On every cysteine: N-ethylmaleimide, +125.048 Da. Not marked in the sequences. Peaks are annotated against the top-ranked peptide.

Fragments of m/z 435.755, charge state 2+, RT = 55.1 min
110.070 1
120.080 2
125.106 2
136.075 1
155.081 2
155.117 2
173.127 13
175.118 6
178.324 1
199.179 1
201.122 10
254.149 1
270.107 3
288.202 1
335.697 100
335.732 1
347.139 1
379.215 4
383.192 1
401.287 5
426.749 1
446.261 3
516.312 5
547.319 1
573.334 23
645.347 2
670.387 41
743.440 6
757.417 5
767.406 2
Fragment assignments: [(175.118, "y1 +R"), (288.202, "y2 +I"), (401.287, "y3 +L"), (516.312, "y4 +D"), (573.334, "y5 +G"), (670.387, "y6 +P"), (335.697, "y6²⁺"), (757.417, "y7 +S"), (379.215, "y7²⁺"), (201.122, "b2 +LS"), (173.127, "a2"), (426.749, "prec-H2O²⁺"), (155.081, "PG internal"), (270.107, "PGD internal"), (383.192, "PGDL internal")]
Sequence: LSPGDLIR
Est. probability: 0.99
Alternatives: -
PTMs: none
Explained intensity: 89%
Bond coverage: 7 of 7
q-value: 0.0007
Stretches of unproven order: none

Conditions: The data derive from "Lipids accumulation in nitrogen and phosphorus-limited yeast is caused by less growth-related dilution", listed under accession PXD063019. The study covers Yarrowia lipolytica and Rhodotorula toruloides. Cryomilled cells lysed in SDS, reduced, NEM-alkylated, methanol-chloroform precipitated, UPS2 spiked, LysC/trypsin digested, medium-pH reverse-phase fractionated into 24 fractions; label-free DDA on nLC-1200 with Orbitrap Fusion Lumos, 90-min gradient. Enzyme used for proteolysis: trypsin. Fragmented using HCD.